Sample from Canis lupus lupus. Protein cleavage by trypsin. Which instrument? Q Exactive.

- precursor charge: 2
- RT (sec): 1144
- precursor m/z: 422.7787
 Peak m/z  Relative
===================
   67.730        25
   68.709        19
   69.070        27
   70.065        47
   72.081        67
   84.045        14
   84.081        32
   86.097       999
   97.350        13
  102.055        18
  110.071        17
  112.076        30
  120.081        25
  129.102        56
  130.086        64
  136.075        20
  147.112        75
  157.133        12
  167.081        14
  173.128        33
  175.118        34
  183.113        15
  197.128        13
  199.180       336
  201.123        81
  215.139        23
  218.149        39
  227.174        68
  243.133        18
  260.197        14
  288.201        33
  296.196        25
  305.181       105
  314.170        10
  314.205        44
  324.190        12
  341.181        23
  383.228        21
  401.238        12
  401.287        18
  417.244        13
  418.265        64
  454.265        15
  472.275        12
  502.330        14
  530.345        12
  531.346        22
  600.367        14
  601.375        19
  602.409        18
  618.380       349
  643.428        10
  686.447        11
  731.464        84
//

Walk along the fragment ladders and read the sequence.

The precursor, m/z 422.7787 with charge state 2+, has neutral mass 843.543 Da.

y series, read from the C-terminus, starting from water plus a proton (19.018):
y1 147.112: +128.094 = K
y2 218.149: +71.037 = A
y3 305.181: +87.032 = S
y4 418.265: +113.084 = L/I
y5 531.346: +113.081 = L/I
y6 618.380: +87.034 = S
y7 731.464: +113.084 = L/I
MH+ exceeds the last y ion by 113.09, corresponding to L/I

b series | from N-terminus | start H+ (1.007):
b2 227.174: +226.167 = perhaps L/I + L/I
b3 314.205: +87.031 = S

This spectrum was matched to IISLLSAK, which has a computed mass of 843.543 Da. The steps do not tell L from I, so the letters chosen there are not shown by the ladders.

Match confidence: 99%
Annotated peaks:
- Imm-K-NH3, 84.081
- Imm-L/I, 86.097
- y1-H2O, 129.102
- y1-NH3, 130.086
- y1, 147.112
- a2, 199.180
- y2-NH3, 201.123
- y2, 218.149
- b2, 227.174
- b3-H2O, 296.196
- y3, 305.181
- b3, 314.205
- y4-NH3, 401.238
- y4, 418.265
- y5, 531.346
- y6-H2O, 600.367
- y6, 618.380
- y7, 731.464